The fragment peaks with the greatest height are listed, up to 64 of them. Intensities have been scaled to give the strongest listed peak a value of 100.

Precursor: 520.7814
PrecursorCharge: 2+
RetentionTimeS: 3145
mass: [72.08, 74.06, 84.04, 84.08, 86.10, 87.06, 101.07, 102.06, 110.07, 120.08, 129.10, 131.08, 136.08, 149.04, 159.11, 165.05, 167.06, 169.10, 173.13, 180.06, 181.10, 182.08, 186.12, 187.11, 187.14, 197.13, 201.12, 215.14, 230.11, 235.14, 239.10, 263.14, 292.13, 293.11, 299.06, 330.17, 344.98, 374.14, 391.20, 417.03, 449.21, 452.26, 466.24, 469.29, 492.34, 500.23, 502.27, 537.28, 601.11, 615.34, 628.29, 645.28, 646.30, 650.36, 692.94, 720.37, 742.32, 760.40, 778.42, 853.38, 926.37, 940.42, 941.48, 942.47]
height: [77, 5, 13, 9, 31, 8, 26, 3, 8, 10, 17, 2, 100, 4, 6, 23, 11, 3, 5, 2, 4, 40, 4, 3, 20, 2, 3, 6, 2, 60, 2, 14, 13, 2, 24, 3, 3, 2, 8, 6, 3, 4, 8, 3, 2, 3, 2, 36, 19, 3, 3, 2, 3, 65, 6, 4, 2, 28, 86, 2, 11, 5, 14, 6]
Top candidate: VYQLARQY (confidence 99%)
Mods: none
Matched intensity: 66%
Protein's organism: Homo sapiens
Precursor neutral mass: 1039.548 Da
Explained peaks:
72.08,imm. V
84.04,imm. Q-NH3
86.10,imm. L/I
101.07,imm. Q
136.08,imm. Y
182.08,y1
235.14,a2
263.14,b2
292.13,y2-H2O
293.11,y2-NH3
391.20,b3
449.21,y3-NH3
466.24,y3
469.29,int(QLAR)
537.28,y4
650.36,y5
778.42,y6
941.48,y7

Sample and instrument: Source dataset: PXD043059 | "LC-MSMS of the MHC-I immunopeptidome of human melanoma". The specimen is from Homo sapiens. Experimental condition: extract: MHC class I immunoprecipitated peptides. Prep note: protease digestion skipped. Instrument of acquisition: orbitrap.